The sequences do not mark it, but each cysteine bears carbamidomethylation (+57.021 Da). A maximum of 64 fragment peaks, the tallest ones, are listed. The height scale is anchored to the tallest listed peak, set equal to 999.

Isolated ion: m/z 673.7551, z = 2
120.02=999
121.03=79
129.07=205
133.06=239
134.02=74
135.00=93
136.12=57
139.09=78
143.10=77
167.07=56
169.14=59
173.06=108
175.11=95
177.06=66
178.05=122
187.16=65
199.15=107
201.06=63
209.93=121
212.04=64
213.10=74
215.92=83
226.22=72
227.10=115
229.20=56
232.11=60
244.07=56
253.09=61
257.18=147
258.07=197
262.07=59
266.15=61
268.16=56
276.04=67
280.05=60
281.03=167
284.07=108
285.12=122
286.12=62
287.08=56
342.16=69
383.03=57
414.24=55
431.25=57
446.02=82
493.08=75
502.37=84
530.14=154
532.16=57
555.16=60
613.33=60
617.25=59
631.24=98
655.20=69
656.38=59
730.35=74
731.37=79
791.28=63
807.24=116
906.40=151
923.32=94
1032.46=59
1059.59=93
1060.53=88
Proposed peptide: VPEGFTCDCFD
Estimated confidence: 0.99
Mods: only the fixed ones; Formula: C57H79N13O21S2; Monoisotopic mass: 1345.4955 Da; Intensity explained: 28%; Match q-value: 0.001; Specificity: one end was not made by the enzyme; Stretches of unproven order: V1-G4, F10-D11
Peak labels: 120.02 [immonium F], 281.03 [y2], 530.14 [b5], 906.40 [b8], 631.24 [b6], 791.28 [b7], 613.33 [b6-H2O], 169.14 [a2], 383.03 [b4]

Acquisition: Digestion of the proteins employed trypsin. Frag. method: HCD. Fragment tolerance: 0.5 m/z.